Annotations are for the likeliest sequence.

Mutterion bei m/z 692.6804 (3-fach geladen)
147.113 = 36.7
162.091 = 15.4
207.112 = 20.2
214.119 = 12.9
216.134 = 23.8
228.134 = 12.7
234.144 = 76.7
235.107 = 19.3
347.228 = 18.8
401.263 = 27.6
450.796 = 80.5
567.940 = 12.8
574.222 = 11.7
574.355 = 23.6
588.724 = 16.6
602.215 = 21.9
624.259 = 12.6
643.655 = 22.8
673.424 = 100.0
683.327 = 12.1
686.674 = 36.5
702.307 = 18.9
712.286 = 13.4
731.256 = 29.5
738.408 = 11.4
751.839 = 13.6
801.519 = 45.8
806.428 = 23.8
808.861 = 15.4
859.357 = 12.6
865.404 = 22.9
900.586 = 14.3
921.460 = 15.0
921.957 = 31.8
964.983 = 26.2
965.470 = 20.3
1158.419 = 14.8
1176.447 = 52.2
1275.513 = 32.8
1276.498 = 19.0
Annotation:
mz,ion
147.113,y1 +K
234.144,y2 +S
347.228,y3 +L
574.355,y5 +NI
673.424,y6 +V
801.519,y7 +K
401.263,y7++
900.586,y8 +V
450.796,y8++
806.428,y14++
921.460,y16++ +DD
964.983,y17++ +S
643.655,y17+++
235.107,b2 +FS
602.215,b5 +DDH
731.256,b6 +E
859.357,b7 +K
1176.447,b10 +SDD
588.724,b10++
1275.513,b11 +V
702.307,b12++ +K
751.839,b13++ +V
808.861,b14++ +N
865.404,b15++ +I
921.957,b16++ +L
965.470,b17++ +S
216.134,y2-H2O
1158.419,b10-H2O
207.112,a2
574.222,a5
686.674,p-H2O+++
214.119,int VN
228.134,int NI
Top hit: FSDDHEKSDDVKVNILSK - 0.99
Modifications: none
Molecular formula: C89H142N24O33
Error: +1.1 ppm
Share of listed intensity explained: 91%
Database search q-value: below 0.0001
Protein: ATP-dependent zinc metalloprotease FtsH (ftsH, A0ABN3ZFS3)
Location: 611-628
Order taken from the database: S8-D10

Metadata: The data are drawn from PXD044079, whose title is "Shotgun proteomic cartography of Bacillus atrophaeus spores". The sample was taken from Bacillus atrophaeus ATCC 9372. Conditions of this sample: strain: ATCC 9372; material: spores; extract: SDS-PAGE single band, trypsin digest. The proteins underwent trypsin digestion. Acquisition was done on Q Exactive HF.